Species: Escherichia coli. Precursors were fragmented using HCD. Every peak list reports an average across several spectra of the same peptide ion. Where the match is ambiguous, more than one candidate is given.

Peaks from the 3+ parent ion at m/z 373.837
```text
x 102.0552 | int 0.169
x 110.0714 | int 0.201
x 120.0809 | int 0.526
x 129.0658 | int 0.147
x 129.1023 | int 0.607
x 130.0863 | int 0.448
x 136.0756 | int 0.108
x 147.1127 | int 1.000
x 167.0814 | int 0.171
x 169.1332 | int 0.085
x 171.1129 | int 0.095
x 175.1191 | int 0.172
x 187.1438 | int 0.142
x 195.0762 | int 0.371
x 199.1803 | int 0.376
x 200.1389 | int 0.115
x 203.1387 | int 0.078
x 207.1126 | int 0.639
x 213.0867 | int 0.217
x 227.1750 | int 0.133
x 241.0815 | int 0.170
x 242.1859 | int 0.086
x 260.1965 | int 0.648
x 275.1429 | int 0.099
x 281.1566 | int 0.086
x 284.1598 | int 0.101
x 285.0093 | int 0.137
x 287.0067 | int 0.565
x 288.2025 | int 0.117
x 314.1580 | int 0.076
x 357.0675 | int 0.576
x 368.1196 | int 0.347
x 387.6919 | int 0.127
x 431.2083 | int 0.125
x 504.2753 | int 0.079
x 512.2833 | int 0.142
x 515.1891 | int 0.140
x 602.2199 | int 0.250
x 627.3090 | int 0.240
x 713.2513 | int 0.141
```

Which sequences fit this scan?
EESFDHDLK (almost certain, 99%)

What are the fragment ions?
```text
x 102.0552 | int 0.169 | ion a1
x 110.0714 | int 0.201 | ion H immonium
x 120.0809 | int 0.526 | ion F immonium
x 129.0658 | int 0.147 | ion ?
x 129.1023 | int 0.607 | ion y1-H2O
x 130.0863 | int 0.448 | ion y1-NH3
x 136.0756 | int 0.108 | ion ?
x 147.1127 | int 1.000 | ion y1
x 167.0814 | int 0.171 | ion ?
x 169.1332 | int 0.085 | ion ?
x 171.1129 | int 0.095 | ion ?
x 175.1191 | int 0.172 | ion ?
x 187.1438 | int 0.142 | ion ?
x 195.0762 | int 0.371 | ion ?
x 199.1803 | int 0.376 | ion ?
x 200.1389 | int 0.115 | ion ?
x 203.1387 | int 0.078 | ion ?
x 207.1126 | int 0.639 | ion ?
x 213.0867 | int 0.217 | ion ?
x 227.1750 | int 0.133 | ion ?
x 241.0815 | int 0.170 | ion b2-H2O
x 242.1859 | int 0.086 | ion y2-H2O
x 260.1965 | int 0.648 | ion y2
x 275.1429 | int 0.099 | ion ?
x 281.1566 | int 0.086 | ion ?
x 284.1598 | int 0.101 | ion ?
x 285.0093 | int 0.137 | ion ?
x 287.0067 | int 0.565 | ion ?
x 288.2025 | int 0.117 | ion ?
x 314.1580 | int 0.076 | ion y5²⁺
x 357.0675 | int 0.576 | ion ?
x 368.1196 | int 0.347 | ion int(DHD)
x 387.6919 | int 0.127 | ion y6²⁺
x 431.2083 | int 0.125 | ion y7²⁺
x 504.2753 | int 0.079 | ion ?
x 512.2833 | int 0.142 | ion y4
x 515.1891 | int 0.140 | ion int(FDHD)
x 602.2199 | int 0.250 | ion ?
x 627.3090 | int 0.240 | ion y5
x 713.2513 | int 0.141 | ion ?
```